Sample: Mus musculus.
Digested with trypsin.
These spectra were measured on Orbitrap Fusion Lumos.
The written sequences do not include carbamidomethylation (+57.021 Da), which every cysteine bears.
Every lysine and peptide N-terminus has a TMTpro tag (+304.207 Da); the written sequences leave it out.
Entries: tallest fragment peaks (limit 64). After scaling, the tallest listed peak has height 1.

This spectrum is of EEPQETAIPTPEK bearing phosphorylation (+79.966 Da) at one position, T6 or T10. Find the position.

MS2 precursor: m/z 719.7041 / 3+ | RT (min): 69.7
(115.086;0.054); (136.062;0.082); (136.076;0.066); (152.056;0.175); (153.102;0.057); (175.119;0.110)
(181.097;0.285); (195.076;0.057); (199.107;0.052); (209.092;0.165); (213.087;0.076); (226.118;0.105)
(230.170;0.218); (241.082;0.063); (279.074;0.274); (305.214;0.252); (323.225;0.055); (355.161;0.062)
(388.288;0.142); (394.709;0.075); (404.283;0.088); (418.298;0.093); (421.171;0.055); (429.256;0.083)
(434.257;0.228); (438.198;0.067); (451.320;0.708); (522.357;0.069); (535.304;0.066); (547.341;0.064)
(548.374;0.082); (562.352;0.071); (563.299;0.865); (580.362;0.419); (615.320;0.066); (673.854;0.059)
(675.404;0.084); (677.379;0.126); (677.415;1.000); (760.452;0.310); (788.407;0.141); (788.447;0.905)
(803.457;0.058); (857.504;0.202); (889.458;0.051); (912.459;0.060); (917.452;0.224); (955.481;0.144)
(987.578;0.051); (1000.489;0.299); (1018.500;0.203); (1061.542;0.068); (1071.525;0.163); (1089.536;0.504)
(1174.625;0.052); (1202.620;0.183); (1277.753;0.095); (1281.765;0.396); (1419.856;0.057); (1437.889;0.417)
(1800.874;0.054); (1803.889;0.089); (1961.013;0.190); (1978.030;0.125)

The modification is on T10: EEPQETAIPT[+79.9663]PEK. The signal assigned to b6 at 1018.500, b7 at 1089.536 and b8 at 1202.620 is compatible with T10 and not with T6.

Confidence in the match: 99%
Assigned peaks: 677.415 y3, 563.299 b2, 451.320 y1, 1089.536 b7, 580.362 y2, 760.452 y4-H3PO4, 1000.489 b6-H2O, 279.074 int PT[+79.9663], 305.214 cleaved tag, 434.257 b1, 917.452 b5, 1018.500 b6, 857.504 y5-H3PO4, 1202.620 b8, 1071.525 b7-H2O, 955.481 y5, 788.407 b4, 226.118 int PQ, 429.256 y5-H3PO4^2+, 562.352 y2-H2O, 1061.542 a7, 535.304 a2, 355.161 int EPQ, 1174.625 a8, 889.458 a5